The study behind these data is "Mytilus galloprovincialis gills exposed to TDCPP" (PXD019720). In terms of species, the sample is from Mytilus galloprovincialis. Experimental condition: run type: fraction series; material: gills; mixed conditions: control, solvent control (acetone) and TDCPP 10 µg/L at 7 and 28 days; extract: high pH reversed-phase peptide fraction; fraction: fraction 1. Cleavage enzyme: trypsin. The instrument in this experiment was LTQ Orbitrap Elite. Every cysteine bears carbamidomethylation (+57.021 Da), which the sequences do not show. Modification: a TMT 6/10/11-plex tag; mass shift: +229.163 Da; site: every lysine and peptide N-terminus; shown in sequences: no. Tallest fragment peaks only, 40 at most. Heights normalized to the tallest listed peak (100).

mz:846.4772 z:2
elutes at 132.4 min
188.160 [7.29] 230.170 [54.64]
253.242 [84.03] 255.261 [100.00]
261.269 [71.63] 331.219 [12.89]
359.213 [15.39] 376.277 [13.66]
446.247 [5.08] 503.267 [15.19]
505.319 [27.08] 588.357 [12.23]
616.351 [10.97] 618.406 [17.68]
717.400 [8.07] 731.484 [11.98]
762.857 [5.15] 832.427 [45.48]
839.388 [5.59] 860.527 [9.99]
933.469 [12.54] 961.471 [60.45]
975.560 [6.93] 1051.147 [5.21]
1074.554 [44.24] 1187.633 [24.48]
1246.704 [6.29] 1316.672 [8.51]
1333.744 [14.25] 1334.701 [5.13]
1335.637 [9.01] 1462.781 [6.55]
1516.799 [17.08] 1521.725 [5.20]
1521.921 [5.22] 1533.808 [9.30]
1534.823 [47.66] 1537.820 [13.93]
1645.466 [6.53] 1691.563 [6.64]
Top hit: ESGLTDELIEK
How sure: confident, 99%
Chemical formula: C68[13C]8H128N14[15N]2O26 | Monoisotopic mass: 1690.9395 Da | Precursor error: +0.2 ppm | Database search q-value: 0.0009 | Precursor neutral mass: 1690.940 Da
Annotation:
230.17	intact tag
331.22	a1
359.21	b1
376.28	y1
446.25	b2
503.27	b3
505.32	y2
588.36	a4
616.35	b4
618.41	y3
717.40	b5
731.48	y4
832.43	b6
860.53	y5
933.47	a7
961.47	b7
975.56	y6
1074.55	b8
1187.63	b9
1246.70	y9
1316.67	b10
1333.74	y10